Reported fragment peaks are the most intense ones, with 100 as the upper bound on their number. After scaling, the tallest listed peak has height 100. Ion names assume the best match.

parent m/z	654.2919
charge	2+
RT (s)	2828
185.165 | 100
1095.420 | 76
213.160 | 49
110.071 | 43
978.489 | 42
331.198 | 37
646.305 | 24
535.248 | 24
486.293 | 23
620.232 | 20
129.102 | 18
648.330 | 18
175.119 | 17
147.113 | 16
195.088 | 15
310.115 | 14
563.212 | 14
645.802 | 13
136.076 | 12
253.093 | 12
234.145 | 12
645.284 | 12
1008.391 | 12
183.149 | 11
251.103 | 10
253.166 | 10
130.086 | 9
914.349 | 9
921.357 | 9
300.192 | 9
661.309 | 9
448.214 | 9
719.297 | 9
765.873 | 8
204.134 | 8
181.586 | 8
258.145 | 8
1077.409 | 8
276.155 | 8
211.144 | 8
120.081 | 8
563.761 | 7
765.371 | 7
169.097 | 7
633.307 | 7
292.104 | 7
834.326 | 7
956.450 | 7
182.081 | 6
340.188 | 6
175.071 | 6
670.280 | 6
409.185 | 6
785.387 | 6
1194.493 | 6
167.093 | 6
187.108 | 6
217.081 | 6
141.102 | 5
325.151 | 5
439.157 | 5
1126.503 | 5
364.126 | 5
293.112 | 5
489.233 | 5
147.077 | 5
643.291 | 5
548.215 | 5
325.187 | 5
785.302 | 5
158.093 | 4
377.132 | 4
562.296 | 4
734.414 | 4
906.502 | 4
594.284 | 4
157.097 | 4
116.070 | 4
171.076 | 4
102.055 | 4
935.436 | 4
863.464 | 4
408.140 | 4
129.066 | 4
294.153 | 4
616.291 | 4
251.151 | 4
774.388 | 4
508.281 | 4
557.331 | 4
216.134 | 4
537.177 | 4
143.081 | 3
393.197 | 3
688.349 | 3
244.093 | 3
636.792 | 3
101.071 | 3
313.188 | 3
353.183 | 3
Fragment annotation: a2+ = 185.165; y10+ = 1095.420; b2+ = 213.160; immonium H = 110.071; y5+ = 620.232; internal-GHD = 310.115; y4+ = 563.212; immonium Y = 136.076; p-H2O++ = 645.284; y9+ = 1008.391; y8+ = 921.357; b3+ = 300.192; y6+ = 719.297; y10-H2O+ = 1077.409; y7+ = 834.326; y1+ = 182.081; internal-DVGH = 409.185; y11+ = 1194.493; internal-GHDE = 439.157; b11+ = 1126.503; y2-H2O+ = 293.112; y10++ = 548.215; internal-SSSD = 377.132; immonium E = 102.055; y3-H2O+ = 408.140; internal-VGH = 294.153; b7+ = 688.349
First choice: IVSSSDVGHDEY [99%]
Modified residues: none
Molecular formula: C55H82N14O23
Calculated monoisotopic mass: 1306.5677 Da
Mass error: +1.2 ppm
Share of listed intensity explained: 42%
Bond coverage: 9 of 11
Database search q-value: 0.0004
Source protein: Spectrin beta chain, non-erythrocytic 1 (SPTBN1, Q01082)
Protein's organism: Homo sapiens
Termini: one end was not made by the enzyme
Order taken from the database: H9-E11

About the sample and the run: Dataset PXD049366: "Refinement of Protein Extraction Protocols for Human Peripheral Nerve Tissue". The sample was sourced from Homo sapiens. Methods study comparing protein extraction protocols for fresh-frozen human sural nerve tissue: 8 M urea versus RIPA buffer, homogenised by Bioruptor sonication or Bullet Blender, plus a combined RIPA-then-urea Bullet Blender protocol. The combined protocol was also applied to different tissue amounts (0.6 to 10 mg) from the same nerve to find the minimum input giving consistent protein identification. Sample details: material: sural nerve tissue, fresh frozen; extract: RIPA buffer then 8 M urea, Bullet Blender; dose: 10000 µg tissue. Proteins were subjected to digestion with trypsin. Spectra were acquired by HCD fragmentation; the instrument was Orbitrap Eclipse.